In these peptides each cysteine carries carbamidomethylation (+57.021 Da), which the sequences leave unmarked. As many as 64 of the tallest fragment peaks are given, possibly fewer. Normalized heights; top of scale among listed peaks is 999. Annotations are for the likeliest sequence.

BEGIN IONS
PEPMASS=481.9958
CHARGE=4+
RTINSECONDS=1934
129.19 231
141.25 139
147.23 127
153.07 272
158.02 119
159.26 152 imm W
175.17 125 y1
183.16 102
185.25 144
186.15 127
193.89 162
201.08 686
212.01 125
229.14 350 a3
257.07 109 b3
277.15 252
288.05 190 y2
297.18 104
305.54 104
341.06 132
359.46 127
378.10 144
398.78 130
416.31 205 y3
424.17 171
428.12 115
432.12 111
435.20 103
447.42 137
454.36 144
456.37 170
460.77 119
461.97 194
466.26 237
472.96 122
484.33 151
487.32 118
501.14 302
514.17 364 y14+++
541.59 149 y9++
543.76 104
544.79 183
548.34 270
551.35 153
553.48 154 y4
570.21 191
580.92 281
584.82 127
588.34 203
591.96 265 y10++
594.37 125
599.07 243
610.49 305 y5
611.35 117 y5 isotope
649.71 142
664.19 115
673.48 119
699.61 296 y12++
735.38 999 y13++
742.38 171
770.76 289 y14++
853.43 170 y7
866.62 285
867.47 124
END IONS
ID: ANAEAASKTDIGWGHQIR
Est. probability: 99%
Modifications: none | Elemental formula: C82H129N27O27 | Monoisotopic mass: 1923.9551 Da | Mass error: -0.5 ppm | Explained intensity: 34% | Species: Methylorubrum extorquens | Measured neutral mass: 1923.954 Da | Stretches of unproven order: A1-A3, S7-K8, D10-I11, G12-W13

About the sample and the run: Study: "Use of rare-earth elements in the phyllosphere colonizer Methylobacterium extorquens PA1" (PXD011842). The sample was prepared from Methylorubrum extorquens PA1. Experimental condition: strain: PA1; material: bacterial cells. Enzyme used for proteolysis: trypsin. Precursors were fragmented using HCD; instrument: Orbitrap Fusion. Low-resolution MS/MS; allow 0.5 m/z on fragment masses.